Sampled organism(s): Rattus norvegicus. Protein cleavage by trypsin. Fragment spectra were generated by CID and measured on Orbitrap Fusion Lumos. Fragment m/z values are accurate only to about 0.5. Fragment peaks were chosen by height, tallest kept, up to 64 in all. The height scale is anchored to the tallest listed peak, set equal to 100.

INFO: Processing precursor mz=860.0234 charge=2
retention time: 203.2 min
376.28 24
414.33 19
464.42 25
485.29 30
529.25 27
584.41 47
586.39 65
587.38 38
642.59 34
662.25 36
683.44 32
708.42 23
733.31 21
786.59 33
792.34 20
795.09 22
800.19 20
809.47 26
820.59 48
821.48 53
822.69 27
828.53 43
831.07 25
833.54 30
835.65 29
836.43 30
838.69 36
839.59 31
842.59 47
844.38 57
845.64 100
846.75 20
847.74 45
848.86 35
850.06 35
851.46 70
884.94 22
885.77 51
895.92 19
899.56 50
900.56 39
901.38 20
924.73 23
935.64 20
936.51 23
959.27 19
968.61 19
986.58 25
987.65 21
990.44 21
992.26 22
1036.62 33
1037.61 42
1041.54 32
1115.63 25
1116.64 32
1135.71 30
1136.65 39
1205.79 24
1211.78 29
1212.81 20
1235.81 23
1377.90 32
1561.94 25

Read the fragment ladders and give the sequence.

A precursor at m/z 860.0234 with charge 2+ means a neutral mass of 1718.032 Da.

We read the y series from the C-terminus, starting from water plus a proton (19.018):
y1 376.28: +357.26 = K(+229.16)
y3 586.39: +210.11 = a gap, perhaps L/I + P
y5 820.59: +234.20 = a gap, perhaps A + Y, or F + S, or H + P, or M(+15.99) + S
y6 935.64: +115.05 = D
y7 1036.62: +100.98 = T
y8 1135.71: +99.09 = V
Between the last y ion and the whole peptide (MH+): 583.33 = a stretch of undetermined residues

We read the b series from the N-terminus, starting from a proton (1.007):
b2 414.33: +413.32 = a gap, perhaps A + L/I, or P + S, after taking off the terminal +229.16
b3 485.29: +70.96 = A
b4 584.41: +99.12 = V
b5 683.44: +99.03 = V
b7 899.56: +216.12 = a gap, perhaps D + T, or E + S
b8 986.58: +87.02 = S

Given the precursor mass, the b ion at 986.58 and the y ion at 586.39 break bonds that are 147.08 apart: F

What the steps support is <gap 413.32>AVVTDSF<gap 210.11>K(+229.16); they leave the rest open.

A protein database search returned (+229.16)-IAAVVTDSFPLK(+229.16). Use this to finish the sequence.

(+229.16)-IA weighs 413.284, for the gap of 413.32.
PL weighs 210.137, for the gap of 210.11.
Total: 1718.038 Da calculated, 1718.032 Da from the precursor.

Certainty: firm
Annotated peaks: y3 586.39, b7 899.56, y5 820.59, b4 584.41, y7 1036.62, b5 683.44, y8 1135.71, b3 485.29, b9-H2O 1115.63, b8 986.58, y1 376.28, y6 935.64, b8-H2O 968.61, b2 414.33